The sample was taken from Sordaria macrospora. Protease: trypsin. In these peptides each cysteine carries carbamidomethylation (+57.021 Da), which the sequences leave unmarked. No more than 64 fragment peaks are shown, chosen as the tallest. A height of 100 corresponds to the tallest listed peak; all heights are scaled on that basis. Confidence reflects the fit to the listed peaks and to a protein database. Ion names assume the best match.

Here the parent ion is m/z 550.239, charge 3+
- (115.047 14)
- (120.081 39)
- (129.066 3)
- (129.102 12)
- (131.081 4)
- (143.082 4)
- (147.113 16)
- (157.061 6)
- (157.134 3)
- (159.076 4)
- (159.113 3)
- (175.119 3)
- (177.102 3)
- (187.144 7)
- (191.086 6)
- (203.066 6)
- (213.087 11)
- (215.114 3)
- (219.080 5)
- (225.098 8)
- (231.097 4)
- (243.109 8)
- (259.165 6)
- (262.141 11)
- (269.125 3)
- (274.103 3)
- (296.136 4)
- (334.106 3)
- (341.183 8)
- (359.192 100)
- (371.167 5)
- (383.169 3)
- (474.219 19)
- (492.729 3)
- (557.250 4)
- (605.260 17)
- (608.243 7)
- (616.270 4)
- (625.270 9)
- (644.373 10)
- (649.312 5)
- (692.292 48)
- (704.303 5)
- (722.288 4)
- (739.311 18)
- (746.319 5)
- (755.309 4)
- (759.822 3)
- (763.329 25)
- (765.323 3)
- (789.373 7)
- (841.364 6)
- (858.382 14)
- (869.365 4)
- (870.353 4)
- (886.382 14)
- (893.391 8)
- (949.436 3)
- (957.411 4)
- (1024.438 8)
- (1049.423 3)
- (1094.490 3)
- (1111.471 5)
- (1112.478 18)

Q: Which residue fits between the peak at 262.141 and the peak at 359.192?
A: The gap equals 97.051 and corresponds to proline (P), which has a residue mass of 97.053.

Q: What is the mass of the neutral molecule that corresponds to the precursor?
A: Multiplying (m/z − 1.00728) by 3 gives a neutral mass of 1647.695 Da.

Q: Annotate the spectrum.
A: 120.08 imm F, 129.10 y1-H2O, 131.08 int AS-CO, 147.11 y1, 159.08 int AS, 191.09 int SM-CO, 213.09 int DP, 215.11 a3, 219.08 int SM, 225.10 b3-H2O, 243.11 b3, 262.14 y2, 296.14 b4-H2O, 334.11 int SMD, 341.18 y3-H2O, 359.19 y3, 383.17 b5-H2O, 474.22 y4, 605.26 y5, 608.24 b7-NH3, 625.27 b7, 692.29 y6, 722.29 b9-NH3, 739.31 b9, 763.33 y7, 858.38 a10, 886.38 b10, 957.41 b11, 1024.44 y10, 1111.47 y11

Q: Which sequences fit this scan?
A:
1) GGQASHSGGFASMDPDK (0.99)

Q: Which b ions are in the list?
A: b3, b7, b9, b10 and b11.

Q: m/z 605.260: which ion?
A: Identity of m/z 605.260: y5 - the last 5 residues (MDPDK), charge 1+.

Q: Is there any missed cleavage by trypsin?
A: There are none.